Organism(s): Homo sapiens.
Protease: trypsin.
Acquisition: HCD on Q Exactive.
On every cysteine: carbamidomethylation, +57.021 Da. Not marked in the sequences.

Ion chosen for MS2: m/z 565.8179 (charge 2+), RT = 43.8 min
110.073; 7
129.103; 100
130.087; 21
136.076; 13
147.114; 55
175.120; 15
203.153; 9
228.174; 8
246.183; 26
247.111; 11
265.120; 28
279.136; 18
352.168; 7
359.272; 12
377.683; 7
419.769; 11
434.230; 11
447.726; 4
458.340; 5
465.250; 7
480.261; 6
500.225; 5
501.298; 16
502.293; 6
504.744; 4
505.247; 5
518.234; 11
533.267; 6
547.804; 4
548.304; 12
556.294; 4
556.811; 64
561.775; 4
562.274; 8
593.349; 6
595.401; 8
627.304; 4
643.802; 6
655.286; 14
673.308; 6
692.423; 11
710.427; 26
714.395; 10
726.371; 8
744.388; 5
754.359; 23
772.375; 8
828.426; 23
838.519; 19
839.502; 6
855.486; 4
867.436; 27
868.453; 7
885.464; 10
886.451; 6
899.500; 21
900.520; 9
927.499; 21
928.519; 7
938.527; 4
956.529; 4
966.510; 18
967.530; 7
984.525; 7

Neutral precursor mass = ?
The calculation (m/z − 1.00728) × 2 returns 1129.621 Da.

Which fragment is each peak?
147.114 [y1] | 246.183 [y2] | 359.272 [y3] | 458.340 [y4] | 595.401 [y5] | 710.427 [y6] | 838.519 [y7] | 419.769 [y7^2] | 501.298 [y8^2] | 673.308 [b5] | 772.375 [b6] | 885.464 [b7] | 984.525 [b8] | 129.103 [y1-H2O] | 130.087 [y1-NH3] | 228.174 [y2-H2O] | 692.423 [y6-H2O] | 518.234 [b4-H2O] | 655.286 [b5-H2O] | 754.359 [b6-H2O] | 377.683 [b6-H2O^2] | 867.436 [b7-H2O] | 434.230 [b7-H2O^2] | 966.510 [b8-H2O] | 265.120 [a2] | 956.529 [a8] | 556.811 [p-H2O^2] | 352.168 [internal-DHV] | 465.250 [internal-DHVL] | 480.261 [internal-KDHV] | 110.073 [imm(H)] | 136.076 [imm(Y)]

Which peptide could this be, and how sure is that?
EYKDHVLVK (prob. 99%)

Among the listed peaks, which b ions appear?
b5, b6, b7 and b8.